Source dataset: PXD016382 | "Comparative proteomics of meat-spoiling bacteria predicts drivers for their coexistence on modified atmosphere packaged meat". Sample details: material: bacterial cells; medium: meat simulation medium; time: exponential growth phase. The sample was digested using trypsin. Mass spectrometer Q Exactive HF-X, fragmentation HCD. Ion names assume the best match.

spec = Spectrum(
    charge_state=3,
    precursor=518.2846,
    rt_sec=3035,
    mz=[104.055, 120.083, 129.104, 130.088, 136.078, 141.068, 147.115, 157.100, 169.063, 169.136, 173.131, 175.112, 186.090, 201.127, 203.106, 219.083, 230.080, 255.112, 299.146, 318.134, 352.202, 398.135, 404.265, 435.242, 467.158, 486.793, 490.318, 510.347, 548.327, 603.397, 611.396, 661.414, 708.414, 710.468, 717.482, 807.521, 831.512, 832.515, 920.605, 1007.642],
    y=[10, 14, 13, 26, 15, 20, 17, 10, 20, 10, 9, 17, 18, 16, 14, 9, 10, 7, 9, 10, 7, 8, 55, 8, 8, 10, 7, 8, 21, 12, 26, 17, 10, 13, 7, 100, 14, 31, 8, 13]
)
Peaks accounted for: 147.12 [y1], 510.35 [y4], 611.40 [y5], 710.47 [y6], 807.52 [y7], 404.27 [y7++], 920.61 [y8], 1007.64 [y9], 186.09 [b2], 129.10 [y1-H2O], 130.09 [y1-NH3], 169.06 [b2-NH3], 398.14 [b5-NH3], 173.13 [internal-SL-CO], 201.13 [internal-SL], 219.08 [internal-MS], 230.08 [internal-GGD], 352.20 [internal-THL], 435.24 [internal-PVTH], 548.33 [internal-PVTHL], 661.41 [internal-PVTHLL], 104.06 [imm. M]
Candidate: ANGGDMSLPVTHLLK
Conf.: 0.99
PTMs: none
Protein match: Cyclic di-AMP binding protein CbpA (cbpA, A0A2R7ZVN0)
Protein positions: 61-75
Observed mass: 1551.832 Da
Residues the ladder does not order: A1-N2, G3-M6, H12-L14